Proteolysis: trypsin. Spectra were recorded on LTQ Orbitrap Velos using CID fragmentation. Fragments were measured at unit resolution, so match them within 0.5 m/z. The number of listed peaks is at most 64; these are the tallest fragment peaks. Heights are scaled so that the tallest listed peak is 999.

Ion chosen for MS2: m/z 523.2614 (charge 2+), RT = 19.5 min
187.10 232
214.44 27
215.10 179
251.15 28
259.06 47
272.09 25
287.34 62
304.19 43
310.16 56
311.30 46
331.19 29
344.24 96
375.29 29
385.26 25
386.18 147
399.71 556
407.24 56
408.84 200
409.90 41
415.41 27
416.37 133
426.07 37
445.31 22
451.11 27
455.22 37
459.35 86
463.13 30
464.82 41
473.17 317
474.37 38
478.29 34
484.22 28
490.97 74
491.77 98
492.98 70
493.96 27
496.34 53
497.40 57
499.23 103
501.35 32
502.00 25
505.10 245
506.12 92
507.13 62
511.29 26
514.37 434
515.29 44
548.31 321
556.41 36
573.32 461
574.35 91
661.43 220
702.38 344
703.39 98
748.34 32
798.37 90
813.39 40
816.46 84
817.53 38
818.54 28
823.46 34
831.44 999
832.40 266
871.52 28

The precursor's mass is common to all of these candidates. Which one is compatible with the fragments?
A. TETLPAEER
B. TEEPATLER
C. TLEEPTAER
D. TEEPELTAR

Select C (TLEEPTAER). Match counts for b and y ions: 4 for A, 3 for B, 11 for C and 2 for D.

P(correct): 99%
Ion assignments:
| m/z | ion |
|---|---|
| 304.19 | y2 |
| 375.29 | y3 |
| 573.32 | y5 |
| 702.38 | y6 |
| 831.44 | y7 |
| 416.37 | y7^2+ |
| 215.10 | b2 |
| 344.24 | b3 |
| 473.17 | b4 |
| 871.52 | b8 |
| 813.39 | y7-H2O |
| 455.22 | b4-H2O |
| 187.10 | a2 |
| 514.37 | precursor-H2O^2+ |
| 574.35 | y5 isotope |
| 703.39 | y6 isotope |
| 832.40 | y7 isotope |